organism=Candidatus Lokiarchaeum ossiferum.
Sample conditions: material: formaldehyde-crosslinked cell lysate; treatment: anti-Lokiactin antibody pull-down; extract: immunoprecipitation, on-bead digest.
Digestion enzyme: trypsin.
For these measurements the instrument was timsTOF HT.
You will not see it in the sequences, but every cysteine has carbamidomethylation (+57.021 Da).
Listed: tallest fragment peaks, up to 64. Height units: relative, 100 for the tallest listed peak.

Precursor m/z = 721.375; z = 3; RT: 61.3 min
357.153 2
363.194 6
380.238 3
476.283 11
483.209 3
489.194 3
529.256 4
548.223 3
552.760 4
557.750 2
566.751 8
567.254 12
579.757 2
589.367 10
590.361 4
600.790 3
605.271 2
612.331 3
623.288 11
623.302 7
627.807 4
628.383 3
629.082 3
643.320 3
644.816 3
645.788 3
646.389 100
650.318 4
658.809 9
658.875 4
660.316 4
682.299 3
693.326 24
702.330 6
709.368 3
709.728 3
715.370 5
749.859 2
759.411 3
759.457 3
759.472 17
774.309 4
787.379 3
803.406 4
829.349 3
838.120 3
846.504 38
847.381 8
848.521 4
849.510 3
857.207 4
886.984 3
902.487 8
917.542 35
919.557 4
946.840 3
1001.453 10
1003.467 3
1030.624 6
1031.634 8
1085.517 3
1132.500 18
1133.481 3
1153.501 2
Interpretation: ETKPEDFPGMIASIGILTSR (99%)
PTMs: none
Chemical formula: C95H156N24O31S
Matched intensity: 70%
Cleavages seen: 10 of 19
Taxon: Candidatus Lokiarchaeum
Observed mass: 2161.103 Da
Assignments: 363.194 y3+; 380.238 y7++; 476.283 y4+; 489.194 internal-PEDF; 557.750 b10-H2O++; 566.751 b10++; 589.367 y5+; 623.288 b11++; 628.383 y6-H2O+; 646.389 y6+; 658.809 b12++; 682.299 b6-H2O+; 693.326 b13-H2O++; 702.330 b13++; 715.370 precursor-H2O+++; 749.859 b14-H2O++; 759.472 y7+; 787.379 b15++; 846.504 y8+; 847.381 b7+; 917.542 y9+; 1001.453 b9+; 1030.624 y10+; 1132.500 b10+